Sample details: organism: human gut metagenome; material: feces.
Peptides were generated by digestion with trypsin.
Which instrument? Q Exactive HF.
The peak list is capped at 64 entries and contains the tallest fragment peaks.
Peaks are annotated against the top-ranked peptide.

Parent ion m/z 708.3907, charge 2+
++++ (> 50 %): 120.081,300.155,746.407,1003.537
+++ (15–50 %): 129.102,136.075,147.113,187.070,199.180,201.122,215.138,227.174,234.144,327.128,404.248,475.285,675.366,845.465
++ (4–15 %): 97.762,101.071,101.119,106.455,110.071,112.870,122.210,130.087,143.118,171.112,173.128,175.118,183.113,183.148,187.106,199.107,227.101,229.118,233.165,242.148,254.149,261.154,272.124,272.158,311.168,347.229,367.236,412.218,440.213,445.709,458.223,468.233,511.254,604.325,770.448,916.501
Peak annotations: y1-H2O+ = 129.102, y1-NH3+ = 130.087, internal-AV-CO = 143.118, y1+ = 147.113, internal-AV = 171.112, internal-IS-CO = 173.128, internal-IS-H2O = 183.113, b2+ = 187.070, internal-LI-CO = 199.180, internal-IS = 201.122, internal-LI = 227.174, internal-DL = 229.118, y2+ = 234.144, internal-AVA = 242.148, internal-AAE = 272.124, a3+ = 272.158, b3+ = 300.155, y3+ = 347.229, y4+ = 404.248, y5+ = 475.285, y6+ = 604.325, y7+ = 675.366, y8+ = 746.407, y9+ = 845.465, y10+ = 916.501, y11+ = 1003.537
Sequence: ADLISAVAAEAGLSK (high, 99%)
Modifications: none
Elemental formula: C61H106N16O22
Precursor mass error: +0.1 ppm
Intensity explained: 68%
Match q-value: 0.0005
Measured neutral mass: 1414.767 Da
Residues whose order the peaks leave open: A1-D2